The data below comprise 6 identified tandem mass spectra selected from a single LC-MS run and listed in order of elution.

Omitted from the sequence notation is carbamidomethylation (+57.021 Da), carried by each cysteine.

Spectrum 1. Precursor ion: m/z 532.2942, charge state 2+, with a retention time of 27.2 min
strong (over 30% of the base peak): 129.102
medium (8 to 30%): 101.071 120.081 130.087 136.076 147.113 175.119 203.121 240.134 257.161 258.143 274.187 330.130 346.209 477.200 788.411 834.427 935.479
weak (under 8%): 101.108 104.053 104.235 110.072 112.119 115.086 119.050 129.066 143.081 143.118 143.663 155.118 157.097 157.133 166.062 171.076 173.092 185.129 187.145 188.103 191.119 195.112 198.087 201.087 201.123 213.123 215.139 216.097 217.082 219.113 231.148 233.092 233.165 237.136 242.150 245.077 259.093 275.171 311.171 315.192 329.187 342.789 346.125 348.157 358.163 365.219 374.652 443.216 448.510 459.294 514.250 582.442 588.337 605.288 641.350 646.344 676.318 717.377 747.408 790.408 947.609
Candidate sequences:
#1 KFAEEIAQK | 0.99
Identified fragments: 101.071 (imm. Q); 101.108 (a1); 120.081 (imm. F); 129.102 (y1-18); 130.087 (y1-17); 147.113 (y1); 257.161 (y2-18); 258.143 (y2-17); 275.171 (y2); 329.187 (y3-17); 330.130 (int. AEE); 346.209 (y3); 348.157 (int. FAE); 443.216 (int. AEEI); 459.294 (y4); 477.200 (int. FAEE); 588.337 (y5); 605.288 (b5); 717.377 (y6); 788.411 (y7); 935.479 (y8)

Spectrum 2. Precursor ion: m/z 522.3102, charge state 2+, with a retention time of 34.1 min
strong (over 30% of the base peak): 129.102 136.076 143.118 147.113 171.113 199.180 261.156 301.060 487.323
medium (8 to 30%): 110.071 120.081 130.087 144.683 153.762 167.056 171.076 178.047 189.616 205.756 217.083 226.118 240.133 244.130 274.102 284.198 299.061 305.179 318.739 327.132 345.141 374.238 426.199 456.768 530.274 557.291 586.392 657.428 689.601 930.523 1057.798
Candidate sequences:
#1 LGSEAVLINK | 0.99
Identified fragments: 129.102 (y1-18); 130.087 (y1-17); 143.118 (a2); 147.113 (y1); 171.113 (b2); 240.133 (b3-18); 244.130 (y2-17); 261.156 (y2); 274.102 (int. GSE); 284.198 (int. AVL); 345.141 (int. GSEA); 374.238 (y3); 487.323 (y4); 557.291 (b6); 586.392 (y5); 657.428 (y6); 930.523 (y9)

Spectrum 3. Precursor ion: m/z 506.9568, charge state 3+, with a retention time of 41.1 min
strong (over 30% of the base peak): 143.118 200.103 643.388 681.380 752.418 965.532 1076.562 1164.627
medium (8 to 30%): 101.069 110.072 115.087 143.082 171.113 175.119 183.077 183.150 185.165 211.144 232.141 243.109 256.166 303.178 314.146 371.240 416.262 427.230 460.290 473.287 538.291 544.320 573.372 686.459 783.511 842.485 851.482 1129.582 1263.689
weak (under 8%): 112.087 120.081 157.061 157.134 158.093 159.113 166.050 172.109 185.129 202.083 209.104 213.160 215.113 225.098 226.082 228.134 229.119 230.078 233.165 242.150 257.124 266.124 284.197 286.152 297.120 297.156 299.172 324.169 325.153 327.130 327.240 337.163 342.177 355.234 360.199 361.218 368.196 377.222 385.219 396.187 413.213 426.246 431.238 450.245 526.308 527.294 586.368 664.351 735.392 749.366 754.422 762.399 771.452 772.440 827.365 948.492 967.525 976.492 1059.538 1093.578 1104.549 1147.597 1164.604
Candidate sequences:
#1 AALVAQNVAHQLAGR | 0.99
Identified fragments: 110.072 (imm. H); 112.087 (imm. R-17); 115.087 (a2); 143.082 (b2); 143.118 (int. VA-28); 157.134 (int. AL-28); 158.093 (y1-17); 171.113 (int. VA); 172.109 (int. AQ-28); 175.119 (y1); 185.129 (int. AL); 185.165 (int. LV-28); 200.103 (int. AQ); 209.104 (int. AH); 213.160 (int. LV); 215.113 (y2-17); 232.141 (y2); 242.150 (int. QL); 243.109 (int. QN); 256.166 (b3); 266.124 (int. HQ); 284.197 (int. ALV); 286.152 (y3-17); 299.172 (int. VAQ); 303.178 (y3); 314.146 (int. AQN); 327.240 (a4); 337.163 (int. AHQ); 342.177 (int. QNV); 355.234 (b4); 368.196 (y7-17^2); 413.213 (int. VAQN); 416.262 (y4); 426.246 (y8^2); 450.245 (int. AHQL); 527.294 (y5-17); 544.320 (y5); 664.351 (y6-17); 681.380 (y6); 735.392 (y7-17); 752.418 (y7); 851.482 (y8); 965.532 (y9); 1076.562 (y10-17); 1093.578 (y10); 1147.597 (y11-17); 1164.627 (y11); 1263.689 (y12)
Probable co-eluting peptide: NDPLLVSVR (2+, m/z 506.79): 230.078 (b2); 327.130 (b3); 361.218 (y3); 460.290 (y4); 573.372 (y5); 686.459 (y6); 783.511 (y7)

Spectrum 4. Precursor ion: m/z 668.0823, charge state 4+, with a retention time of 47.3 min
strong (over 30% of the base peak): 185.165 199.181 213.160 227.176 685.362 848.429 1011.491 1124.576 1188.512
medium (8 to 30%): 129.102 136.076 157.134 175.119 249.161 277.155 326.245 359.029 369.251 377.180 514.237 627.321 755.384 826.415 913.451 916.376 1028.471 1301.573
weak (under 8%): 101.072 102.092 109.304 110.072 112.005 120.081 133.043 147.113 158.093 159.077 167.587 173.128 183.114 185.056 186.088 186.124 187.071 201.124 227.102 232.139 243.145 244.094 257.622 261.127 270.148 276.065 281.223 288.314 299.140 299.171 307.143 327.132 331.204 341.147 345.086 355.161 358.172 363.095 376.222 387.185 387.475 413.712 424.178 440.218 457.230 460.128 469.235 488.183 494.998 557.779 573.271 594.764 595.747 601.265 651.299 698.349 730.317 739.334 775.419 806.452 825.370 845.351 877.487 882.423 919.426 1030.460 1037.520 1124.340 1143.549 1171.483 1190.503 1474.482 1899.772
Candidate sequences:
#1 LILADGGKPENM[+15.9949]IICDSAGALHSDR | 0.99
Identified fragments: 110.072 (imm. H); 133.043 (imm. C(cam)); 158.093 (y1-17); 175.119 (y1); 199.181 (a2); 227.176 (b2); 243.145 (int. GGK); 244.094 (int. ADG); 257.622 (y4^2); 341.147 (int. PEN); 345.086 (int. CDS-18); 358.172 (int. DGGK); 363.095 (int. CDS); 376.222 (b8-17^2); 377.180 (y3); 413.712 (y8^2); 457.230 (y9^2); 488.183 (int. PENM[+15.9949]); 514.237 (y4); 594.764 (y11^2); 601.265 (int. PENM[+15.9949]I); 627.321 (y5); 651.299 (y12^2); 698.349 (y6); 755.384 (y7); 826.415 (y8); 913.451 (y9); 1028.471 (y10); 1171.483 (y11-17); 1188.512 (y11); 1301.573 (y12)
Probable co-eluting peptide: LVIYYPQEVGR (2+, m/z 668.87): 213.160 (b2); 232.139 (y2); 326.245 (b3); 685.362 (y6); 848.429 (y7); 877.487 (b7); 1011.491 (y8); 1124.576 (y9)

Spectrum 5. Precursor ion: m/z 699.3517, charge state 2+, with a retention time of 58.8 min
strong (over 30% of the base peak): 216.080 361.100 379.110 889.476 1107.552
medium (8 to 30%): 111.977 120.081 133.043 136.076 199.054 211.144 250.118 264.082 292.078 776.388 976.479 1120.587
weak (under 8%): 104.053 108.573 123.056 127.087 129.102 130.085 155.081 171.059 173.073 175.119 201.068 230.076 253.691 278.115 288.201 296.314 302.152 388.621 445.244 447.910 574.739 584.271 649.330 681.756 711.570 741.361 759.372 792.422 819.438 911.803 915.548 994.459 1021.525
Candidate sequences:
#1 NYGPFGITLMER | 0.90
Identified fragments: 104.053 (imm. M); 120.081 (imm. F); 136.076 (imm. Y); 175.119 (y1); 250.118 (a2); 278.115 (b2); 649.330 (y5); 819.438 (y7); 1120.587 (y10)
Probable co-eluting peptide: CMSMPLFREDL (2+, m/z 699.82): 292.078 (b2); 379.110 (b3); 792.422 (y6); 889.476 (y7); 1107.552 (y9)

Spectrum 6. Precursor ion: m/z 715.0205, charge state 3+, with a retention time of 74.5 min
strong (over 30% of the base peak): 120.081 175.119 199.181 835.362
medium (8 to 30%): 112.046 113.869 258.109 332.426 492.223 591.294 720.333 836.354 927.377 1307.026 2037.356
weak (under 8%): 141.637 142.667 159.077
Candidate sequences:
#1 IIEGAFASFTGTIDEVMADR | 0.90
Identified fragments: 120.081 (imm. F); 159.077 (int. AS); 175.119 (y1); 199.181 (a2); 258.109 (int. EGA); 492.223 (y4); 591.294 (y5); 720.333 (y6); 835.362 (y7)

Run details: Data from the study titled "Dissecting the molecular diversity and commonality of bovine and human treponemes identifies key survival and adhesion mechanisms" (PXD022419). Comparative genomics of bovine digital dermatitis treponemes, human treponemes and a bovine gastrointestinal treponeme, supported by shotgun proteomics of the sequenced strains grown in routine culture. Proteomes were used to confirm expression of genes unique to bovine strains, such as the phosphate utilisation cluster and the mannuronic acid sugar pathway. Enzymatic digestion was performed using trypsin. The measurements were made on Q Exactive.